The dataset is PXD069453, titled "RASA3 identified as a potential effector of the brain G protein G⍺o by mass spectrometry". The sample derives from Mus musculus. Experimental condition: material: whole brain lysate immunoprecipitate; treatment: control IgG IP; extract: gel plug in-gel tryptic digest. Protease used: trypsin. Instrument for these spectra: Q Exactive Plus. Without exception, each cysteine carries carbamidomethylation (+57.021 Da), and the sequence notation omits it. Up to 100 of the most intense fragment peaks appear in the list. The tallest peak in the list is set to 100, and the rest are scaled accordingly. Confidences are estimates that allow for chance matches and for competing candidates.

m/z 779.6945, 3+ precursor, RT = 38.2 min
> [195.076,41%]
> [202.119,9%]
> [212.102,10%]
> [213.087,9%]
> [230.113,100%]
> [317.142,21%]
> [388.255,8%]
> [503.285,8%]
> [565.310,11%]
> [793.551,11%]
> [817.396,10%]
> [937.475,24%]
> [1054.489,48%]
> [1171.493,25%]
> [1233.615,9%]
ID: TQSSGQDGRPQEEPHAEDLQK (0.90)
Chemical formula: C94H149N31O39
Calculated mass: 2336.0629 Da
Share of listed intensity explained: 72%
Bond coverage: 6 of 20
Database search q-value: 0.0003
Protein: Phosphatidylinositol 4-phosphate 5-kinase type-1 gamma (Pip5k1c, O70161)
Protein positions: 552-572
Observed mass: 2336.062 Da
Residues the ladder does not order: T1-Q2, S4-D7, G8-E13, P14-E17, L19-K21
Labelled peaks:
m/z 202.119: a(2)
m/z 212.102: b(2)-H2O
m/z 213.087: b(2)-NH3
m/z 230.113: b(2)
m/z 317.142: b(3)
m/z 388.255: y(3)
m/z 503.285: y(4)
m/z 817.396: y(14)++
m/z 937.475: y(8)
m/z 1054.489: y(19)++